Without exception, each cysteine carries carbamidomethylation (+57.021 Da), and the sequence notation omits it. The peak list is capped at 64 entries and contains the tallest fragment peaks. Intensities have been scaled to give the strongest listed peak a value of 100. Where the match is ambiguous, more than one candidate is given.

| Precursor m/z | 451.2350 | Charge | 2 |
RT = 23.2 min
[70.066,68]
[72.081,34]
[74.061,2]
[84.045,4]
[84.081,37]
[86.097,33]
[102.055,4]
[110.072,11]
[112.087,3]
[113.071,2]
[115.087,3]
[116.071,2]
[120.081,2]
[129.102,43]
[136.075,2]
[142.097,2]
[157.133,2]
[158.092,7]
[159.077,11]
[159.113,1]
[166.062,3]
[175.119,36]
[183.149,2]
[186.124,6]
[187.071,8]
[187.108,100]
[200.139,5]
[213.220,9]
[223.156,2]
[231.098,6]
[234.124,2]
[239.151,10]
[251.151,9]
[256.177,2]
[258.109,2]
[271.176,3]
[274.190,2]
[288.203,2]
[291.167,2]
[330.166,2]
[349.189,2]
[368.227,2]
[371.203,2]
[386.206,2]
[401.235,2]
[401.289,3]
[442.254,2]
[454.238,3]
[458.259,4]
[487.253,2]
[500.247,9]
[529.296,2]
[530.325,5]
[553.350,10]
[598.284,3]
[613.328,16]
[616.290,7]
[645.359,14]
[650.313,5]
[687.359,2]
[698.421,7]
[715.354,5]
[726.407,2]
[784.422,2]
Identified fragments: y2 +PA 187.108, b2 +DA 187.071, b3 +A 258.109, b4 +K 386.206, b5 +T 487.253, b6 +E 616.290, b7 +V 715.354, b6-H2O 598.284, a2 159.077, internal AK 200.139, internal TE 231.098, internal AAK 271.176, internal TEV 330.166, internal KTEV 458.259, P immonium 70.066, V immonium 72.081, T immonium 74.061, E-H2O immonium 84.045, K-NH3 immonium 84.081, E immonium 102.055
Assignment: DAAKTEVPA - 95%
Calculated mass: 900.4553 Da
Explained intensity: 52%
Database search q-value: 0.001
Taxon: Dreissena polymorpha
Neutral mass: 900.455 Da
Residues whose order the peaks leave open: D1-A2, P8-A9
Probably co-isolated: VRDELIR, 2+, precursor 450.77. Ions: y1 175.119, b2 256.177, y2 288.203, b3 371.203, y3 401.289, b4 500.247, b5 613.328, y5 645.359

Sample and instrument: This sample is of Dreissena polymorpha origin. Enzyme used for proteolysis: trypsin. Instrument for these spectra: Q Exactive.